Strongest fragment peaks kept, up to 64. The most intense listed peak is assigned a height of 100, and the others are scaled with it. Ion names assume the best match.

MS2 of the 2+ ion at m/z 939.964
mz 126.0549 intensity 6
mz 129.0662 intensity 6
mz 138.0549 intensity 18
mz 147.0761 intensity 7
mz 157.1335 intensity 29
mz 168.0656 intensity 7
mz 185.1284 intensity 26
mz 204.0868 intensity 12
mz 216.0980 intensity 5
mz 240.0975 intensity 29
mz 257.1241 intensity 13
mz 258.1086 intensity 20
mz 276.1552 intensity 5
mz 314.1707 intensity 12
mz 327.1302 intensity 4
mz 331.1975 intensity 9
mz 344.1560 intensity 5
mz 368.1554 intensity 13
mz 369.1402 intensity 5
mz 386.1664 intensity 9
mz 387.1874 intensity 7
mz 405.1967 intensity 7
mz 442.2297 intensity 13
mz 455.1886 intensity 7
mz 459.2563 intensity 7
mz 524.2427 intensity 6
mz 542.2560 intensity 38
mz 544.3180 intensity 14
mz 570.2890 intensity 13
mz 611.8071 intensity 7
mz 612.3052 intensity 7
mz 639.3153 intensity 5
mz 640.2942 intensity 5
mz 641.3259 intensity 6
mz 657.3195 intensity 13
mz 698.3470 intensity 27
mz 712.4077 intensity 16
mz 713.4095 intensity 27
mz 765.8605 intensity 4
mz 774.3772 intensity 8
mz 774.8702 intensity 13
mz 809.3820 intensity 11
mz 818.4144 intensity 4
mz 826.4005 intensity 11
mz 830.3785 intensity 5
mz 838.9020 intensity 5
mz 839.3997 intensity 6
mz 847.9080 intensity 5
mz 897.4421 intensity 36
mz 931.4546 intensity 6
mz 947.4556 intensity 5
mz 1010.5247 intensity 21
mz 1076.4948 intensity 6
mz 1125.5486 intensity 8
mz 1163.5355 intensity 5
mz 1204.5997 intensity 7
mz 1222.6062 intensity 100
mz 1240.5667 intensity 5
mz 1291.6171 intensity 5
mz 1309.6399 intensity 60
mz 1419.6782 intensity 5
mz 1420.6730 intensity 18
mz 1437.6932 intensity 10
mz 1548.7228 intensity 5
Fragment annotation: y11 at 1222.6062; y12 at 1309.6399; y4 at 542.2560; y8 at 897.4421; a2 at 157.1335; int(EQ-H2O) at 240.0975; y6 at 698.3470; b2 at 185.1284; y9 at 1010.5247; int(EQ) at 258.1086; y13-NH3 at 1420.6730; int(EQQ-H2O) at 368.1554; b6 at 657.3195; b4 at 442.2297; b5 at 570.2890; y14-NH3(2+) at 774.8702; int(QQ) at 257.1241; b3 at 314.1707; y7 at 826.4005; y7-NH3 at 809.3820; y13 at 1437.6932; int(EQQ) at 386.1664; y14-H2O(2+) at 774.3772; y10 at 1125.5486; y11-H2O at 1204.5997; y3 at 405.1967; y11(2+) 13C at 612.3052; y11(2+) at 611.8071; y3-H2O at 387.1874; y5 at 641.3259; precursor-NH3(2+) at 931.4546; y4-H2O at 524.2427; y15-H2O(2+) 13C at 839.3997; y12-H2O at 1291.6171; y14-NH3 at 1548.7228; b6-H2O at 639.3153; b6-NH3 at 640.2942; int(QS) at 216.0980; y15-H2O(2+) at 838.9020; y13-H2O at 1419.6782; int(QQS) at 344.1560; y2 at 276.1552; y15(2+) at 847.9080
Peptide: AIEQQSPDIAQGVHEEK
Probability correct: 99%
Elemental formula: C79H127N23O30
Monoisotopic mass: 1877.9119 Da
Explained intensity: 78%
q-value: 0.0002
Taxon: Saccharomyces cerevisiae
Peptide ends: one end was not made by the enzyme
Order taken from the database: A1-I2, E16-K17

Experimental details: The biological material was derived from Saccharomyces cerevisiae. Experimental condition: material: affinity-purified protein complexes from cell lysate; medium: YPD rich medium; time: grown to OD600 1.0; extract: anti-FLAG or IgG bead affinity purification, on-bead trypsin digest. Digestion enzyme: trypsin. MS/MS on Q Exactive HF, fragmentation by HCD.